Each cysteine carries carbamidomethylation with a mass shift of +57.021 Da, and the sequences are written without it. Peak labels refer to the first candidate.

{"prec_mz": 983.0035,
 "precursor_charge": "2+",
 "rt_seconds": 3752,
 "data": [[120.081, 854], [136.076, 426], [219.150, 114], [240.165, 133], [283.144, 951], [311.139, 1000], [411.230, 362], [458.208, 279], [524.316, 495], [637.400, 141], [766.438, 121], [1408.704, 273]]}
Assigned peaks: 240.165 y2; 411.230 y4; 524.316 y5; 637.400 y6; 766.438 y7; 311.139 b2; 458.208 b3; 283.144 a2; 120.081 imm(F); 136.076 imm(Y)
Ranking:
1. FYFVGDEDLLEIIGNSK[Label:13C(6)]	0.99
Formula: C85[13C]6H135N19O29
Calculated monoisotopic mass: 1963.9874 Da
Matched intensity: 92%
Bond coverage: 7 of 16
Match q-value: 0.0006
Observed mass: 1963.992 Da
Residues the ladder does not order: F1-Y2, V4-L10, G14-N15, S16-K17

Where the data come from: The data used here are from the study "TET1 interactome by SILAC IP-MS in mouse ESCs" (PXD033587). The sample material stems from Mus musculus. The study asks whether TET1 has catalytic activity-independent functions at bivalent genes in mouse embryonic stem cells by mapping its protein interactome. FLAG-tagged TET1 immunoprecipitates were compared with empty-vector immunoprecipitates by SILAC, in two label-swapped biological replicates. Sample details: material: embryonic stem cells; silac mix: Tet1 FLAG IP (light) vs empty vector IP (heavy). Peptides were generated by digestion with trypsin. The fragmentation method was HCD, and the measurements were made on LTQ Orbitrap Velos.